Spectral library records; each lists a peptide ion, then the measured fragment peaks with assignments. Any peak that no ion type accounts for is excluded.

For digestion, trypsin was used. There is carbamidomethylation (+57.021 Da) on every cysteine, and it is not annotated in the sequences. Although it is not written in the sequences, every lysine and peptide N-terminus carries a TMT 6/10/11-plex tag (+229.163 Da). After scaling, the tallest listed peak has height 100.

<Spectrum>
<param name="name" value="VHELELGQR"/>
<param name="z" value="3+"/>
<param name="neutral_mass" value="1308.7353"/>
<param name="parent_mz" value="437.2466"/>
<peakList>
<p mz="844.458" intensity="6" annotation="y7"/>
<p mz="715.408" intensity="28" annotation="y6"/>
<p mz="602.322" intensity="37" annotation="y5"/>
<p mz="595.334" intensity="18" annotation="b3"/>
<p mz="584.317" intensity="7" annotation="y5-H2O"/>
<p mz="475.784" intensity="7" annotation="b6²⁺"/>
<p mz="473.279" intensity="14" annotation="y4"/>
<p mz="466.296" intensity="30" annotation="b2"/>
<p mz="410.236" intensity="8" annotation="b5-H2O²⁺"/>
<p mz="360.199" intensity="19" annotation="y3"/>
<p mz="329.237" intensity="15" annotation="b1"/>
<p mz="298.172" intensity="18" annotation="b3²⁺"/>
<p mz="230.169" intensity="22" annotation="intact tag"/>
<p mz="186.085" intensity="8" annotation="GQ internal"/>
<p mz="175.119" intensity="28" annotation="y1"/>
<p mz="158.091" intensity="14" annotation="y1-NH3"/>
<p mz="112.086" intensity="12" annotation="R-NH3 immonium"/>
<p mz="110.070" intensity="100" annotation="H immonium"/>
<p mz="102.054" intensity="7" annotation="E immonium"/>
</peakList>
</Spectrum>
How sure: probable

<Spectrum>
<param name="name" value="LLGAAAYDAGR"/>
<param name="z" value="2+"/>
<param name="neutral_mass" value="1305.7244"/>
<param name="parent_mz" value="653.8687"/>
<peakList>
<p mz="1132.619" intensity="6" annotation="b10"/>
<p mz="1075.598" intensity="5" annotation="b9"/>
<p mz="1004.557" intensity="33" annotation="b8"/>
<p mz="964.483" intensity="38" annotation="y10"/>
<p mz="889.523" intensity="6" annotation="b7"/>
<p mz="851.396" intensity="34" annotation="y9"/>
<p mz="794.369" intensity="4" annotation="y8"/>
<p mz="726.469" intensity="17" annotation="b6"/>
<p mz="723.338" intensity="6" annotation="y7"/>
<p mz="644.858" intensity="5" annotation="parent-H2O²⁺"/>
<p mz="584.393" intensity="26" annotation="b4"/>
<p mz="581.270" intensity="6" annotation="y5"/>
<p mz="556.401" intensity="9" annotation="a4"/>
<p mz="513.358" intensity="23" annotation="b3"/>
<p mz="456.336" intensity="18" annotation="b2"/>
<p mz="343.253" intensity="33" annotation="b1"/>
<p mz="315.257" intensity="19" annotation="a1"/>
<p mz="303.177" intensity="52" annotation="y3"/>
<p mz="242.148" intensity="4" annotation="LGA internal"/>
<p mz="232.139" intensity="6" annotation="y2"/>
<p mz="230.169" intensity="100" annotation="intact tag"/>
<p mz="215.114" intensity="13" annotation="y2-NH3"/>
<p mz="187.071" intensity="19" annotation="DA internal"/>
<p mz="175.118" intensity="82" annotation="y1"/>
<p mz="171.111" intensity="4" annotation="LG internal"/>
<p mz="159.097" intensity="5" annotation="y1-NH3 13C"/>
<p mz="158.091" intensity="68" annotation="y1-NH3"/>
<p mz="143.081" intensity="9" annotation="AA internal"/>
<p mz="136.074" intensity="51" annotation="Y immonium"/>
<p mz="112.086" intensity="9" annotation="R-NH3 immonium"/>
</peakList>
</Spectrum>
How sure: confident

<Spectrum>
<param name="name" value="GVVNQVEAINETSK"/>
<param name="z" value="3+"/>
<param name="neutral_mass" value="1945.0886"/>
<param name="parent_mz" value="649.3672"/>
<peakList>
<p mz="1120.602" intensity="7" annotation="y8"/>
<p mz="1103.575" intensity="12" annotation="y8-NH3"/>
<p mz="1026.576" intensity="45" annotation="b8"/>
<p mz="991.551" intensity="8" annotation="y7"/>
<p mz="974.538" intensity="9" annotation="y7-NH3"/>
<p mz="955.537" intensity="23" annotation="b7"/>
<p mz="920.520" intensity="23" annotation="y6"/>
<p mz="826.496" intensity="27" annotation="b6"/>
<p mz="807.436" intensity="87" annotation="y5"/>
<p mz="798.500" intensity="7" annotation="a6"/>
<p mz="790.414" intensity="25" annotation="y5-NH3"/>
<p mz="789.430" intensity="14" annotation="y5-H2O"/>
<p mz="772.405" intensity="6" annotation="y12-NH3²⁺"/>
<p mz="727.426" intensity="100" annotation="b5"/>
<p mz="699.431" intensity="15" annotation="a5"/>
<p mz="693.394" intensity="47" annotation="y4"/>
<p mz="599.368" intensity="45" annotation="b4"/>
<p mz="564.353" intensity="83" annotation="y3"/>
<p mz="485.328" intensity="32" annotation="b3"/>
<p mz="463.306" intensity="26" annotation="y2"/>
<p mz="386.259" intensity="16" annotation="b2"/>
<p mz="376.274" intensity="10" annotation="y1"/>
<p mz="358.268" intensity="5" annotation="a2"/>
<p mz="243.107" intensity="8" annotation="NQ internal"/>
<p mz="230.170" intensity="45" annotation="intact tag"/>
<p mz="229.119" intensity="13" annotation="VE internal"/>
<p mz="228.132" intensity="8" annotation="QV internal"/>
<p mz="201.085" intensity="9" annotation="EA internal"/>
<p mz="173.091" intensity="13" annotation="EA-CO internal"/>
</peakList>
</Spectrum>
How sure: confident

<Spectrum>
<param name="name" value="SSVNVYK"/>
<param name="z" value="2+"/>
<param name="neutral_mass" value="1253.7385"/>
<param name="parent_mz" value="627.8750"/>
<peakList>
<p mz="938.552" intensity="20" annotation="y6"/>
<p mz="879.479" intensity="37" annotation="b6"/>
<p mz="851.512" intensity="67" annotation="y5"/>
<p mz="851.472" intensity="10" annotation="a6"/>
<p mz="752.450" intensity="77" annotation="y4"/>
<p mz="716.411" intensity="64" annotation="b5"/>
<p mz="688.415" intensity="57" annotation="a5"/>
<p mz="638.402" intensity="40" annotation="y3"/>
<p mz="619.361" intensity="89" annotation="parent-NH3²⁺"/>
<p mz="618.864" intensity="24" annotation="parent-H2O²⁺"/>
<p mz="617.339" intensity="61" annotation="b4"/>
<p mz="539.336" intensity="100" annotation="y2"/>
<p mz="503.300" intensity="44" annotation="b3"/>
<p mz="475.306" intensity="31" annotation="a3"/>
<p mz="404.231" intensity="40" annotation="b2"/>
<p mz="376.272" intensity="41" annotation="y1"/>
<p mz="376.242" intensity="26" annotation="a2"/>
<p mz="317.200" intensity="13" annotation="b1"/>
<p mz="230.171" intensity="75" annotation="intact tag"/>
<p mz="136.073" intensity="45" annotation="Y immonium"/>
</peakList>
</Spectrum>
How sure: confident

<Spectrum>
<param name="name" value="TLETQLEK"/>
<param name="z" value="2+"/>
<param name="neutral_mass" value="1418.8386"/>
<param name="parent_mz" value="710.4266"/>
<peakList>
<p mz="976.551" intensity="17" annotation="y6"/>
<p mz="847.502" intensity="19" annotation="y5"/>
<p mz="701.422" intensity="33" annotation="parent-H2O²⁺"/>
<p mz="674.384" intensity="18" annotation="b4"/>
<p mz="656.372" intensity="19" annotation="b4-H2O"/>
<p mz="601.385" intensity="18" annotation="y3-NH3"/>
<p mz="573.339" intensity="21" annotation="b3"/>
<p mz="505.317" intensity="21" annotation="y2"/>
<p mz="444.301" intensity="40" annotation="b2"/>
<p mz="416.303" intensity="13" annotation="a2"/>
<p mz="376.274" intensity="45" annotation="y1"/>
<p mz="331.218" intensity="16" annotation="b1"/>
<p mz="230.170" intensity="100" annotation="intact tag"/>
</peakList>
</Spectrum>
How sure: confident